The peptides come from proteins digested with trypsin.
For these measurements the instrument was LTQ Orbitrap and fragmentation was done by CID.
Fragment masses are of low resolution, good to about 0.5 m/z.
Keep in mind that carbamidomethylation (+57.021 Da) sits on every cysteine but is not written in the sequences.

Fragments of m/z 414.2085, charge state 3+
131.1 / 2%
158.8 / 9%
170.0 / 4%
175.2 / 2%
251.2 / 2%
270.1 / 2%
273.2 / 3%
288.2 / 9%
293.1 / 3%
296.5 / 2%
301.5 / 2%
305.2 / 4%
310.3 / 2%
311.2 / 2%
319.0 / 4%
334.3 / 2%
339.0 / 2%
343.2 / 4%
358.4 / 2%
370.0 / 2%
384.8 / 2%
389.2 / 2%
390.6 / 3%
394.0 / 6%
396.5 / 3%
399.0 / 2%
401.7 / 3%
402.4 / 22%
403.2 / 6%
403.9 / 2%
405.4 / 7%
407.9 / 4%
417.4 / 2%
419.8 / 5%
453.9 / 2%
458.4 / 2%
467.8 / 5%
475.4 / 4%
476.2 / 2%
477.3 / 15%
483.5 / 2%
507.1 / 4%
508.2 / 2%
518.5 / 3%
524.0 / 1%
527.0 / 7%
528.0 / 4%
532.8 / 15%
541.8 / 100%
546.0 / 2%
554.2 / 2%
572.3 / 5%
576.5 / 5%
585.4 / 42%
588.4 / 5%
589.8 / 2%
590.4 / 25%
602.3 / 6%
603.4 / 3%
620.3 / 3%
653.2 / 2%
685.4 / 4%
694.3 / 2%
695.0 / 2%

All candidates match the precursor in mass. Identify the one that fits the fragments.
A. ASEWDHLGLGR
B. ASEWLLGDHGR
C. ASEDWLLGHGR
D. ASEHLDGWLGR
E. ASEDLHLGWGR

Result: E, ASEDLHLGWGR.

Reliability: 99%
Fragment annotation: 175.2 (y1), 475.4 (y4), 588.4 (y5), 419.8 (y7++), 477.3 (y8++), 541.8 (y9++), 585.4 (y10++), 288.2 (b3), 532.8 (y9-H2O++)